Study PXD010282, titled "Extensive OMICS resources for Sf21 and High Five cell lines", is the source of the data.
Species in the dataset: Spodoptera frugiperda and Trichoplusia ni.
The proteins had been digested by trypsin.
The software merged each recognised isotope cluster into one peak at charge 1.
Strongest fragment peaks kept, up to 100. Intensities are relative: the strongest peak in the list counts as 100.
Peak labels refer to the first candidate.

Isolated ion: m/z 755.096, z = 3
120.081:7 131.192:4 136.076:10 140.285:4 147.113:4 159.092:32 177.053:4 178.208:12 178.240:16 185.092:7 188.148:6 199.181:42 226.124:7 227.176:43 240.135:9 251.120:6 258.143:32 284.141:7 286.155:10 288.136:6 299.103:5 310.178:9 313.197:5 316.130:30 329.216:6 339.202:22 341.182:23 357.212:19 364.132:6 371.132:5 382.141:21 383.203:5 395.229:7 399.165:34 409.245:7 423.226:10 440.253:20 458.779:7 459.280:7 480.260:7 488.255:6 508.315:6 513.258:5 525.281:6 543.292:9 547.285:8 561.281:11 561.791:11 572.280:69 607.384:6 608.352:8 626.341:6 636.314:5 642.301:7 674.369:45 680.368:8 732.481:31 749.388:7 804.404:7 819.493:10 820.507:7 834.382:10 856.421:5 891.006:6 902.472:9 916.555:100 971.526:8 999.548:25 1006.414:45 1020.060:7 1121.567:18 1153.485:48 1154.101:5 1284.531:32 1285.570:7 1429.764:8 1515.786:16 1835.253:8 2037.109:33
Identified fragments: 147.113 is y1 +K; 310.178 is y2 +Y; 409.245 is y3 +V; 819.493 is y7; 916.555 is y8 +P; 458.779 is y8(2+); 1429.764 is y13; 2037.109 is y18; 227.176 is b2 +LL; 674.369 is b12(2+); 199.181 is a2; 395.229 is internal-PSPL; 480.260 is internal-PPWV; 508.315 is internal-PSPLL; 607.384 is internal-PSPLLV; 608.352 is internal-PPWVK; 136.076 is Imm-Y; 159.092 is Imm-W; 459.280 is y8(2+)+i
Peptide: LLPPWVKPADTEPSPLLVYK
Confidence: 0.90
Mods: none
Explained intensity: 33%
Backbone bonds with an ion: 7 of 19
Precursor neutral mass: 2262.266 Da